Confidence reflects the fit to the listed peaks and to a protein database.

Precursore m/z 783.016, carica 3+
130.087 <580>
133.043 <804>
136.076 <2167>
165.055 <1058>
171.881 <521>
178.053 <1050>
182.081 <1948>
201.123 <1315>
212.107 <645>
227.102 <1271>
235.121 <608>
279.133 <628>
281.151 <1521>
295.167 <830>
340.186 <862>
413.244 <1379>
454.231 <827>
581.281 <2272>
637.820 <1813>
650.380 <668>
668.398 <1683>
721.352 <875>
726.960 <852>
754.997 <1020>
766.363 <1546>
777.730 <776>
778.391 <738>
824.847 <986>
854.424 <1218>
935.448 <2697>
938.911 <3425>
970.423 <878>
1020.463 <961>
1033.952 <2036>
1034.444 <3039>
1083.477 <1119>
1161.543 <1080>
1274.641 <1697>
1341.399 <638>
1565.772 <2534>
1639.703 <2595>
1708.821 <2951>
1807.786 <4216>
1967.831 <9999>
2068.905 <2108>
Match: DLPIHAC[Carbamidomethyl]SYC[Carbamidomethyl]GIHDPAC[Carbamidomethyl]VVY (likely)
Fragment ions: 133.04 (C(cam) immonium); 136.08 (Y immonium); 182.08 (y1); 201.12 (a2); 281.15 (y2); 1033.95 (b18++); 1083.48 (b19++); 1639.70 (b14); 1807.79 (b16); 1967.83 (b17)

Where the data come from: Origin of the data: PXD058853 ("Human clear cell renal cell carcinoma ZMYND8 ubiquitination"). Sampled organism(s): Homo sapiens. enzyme=trypsin. Instrument = LTQ Orbitrap Elite. Processing: isotope clusters collapsed and converted to charge 1; other peaks left as measured.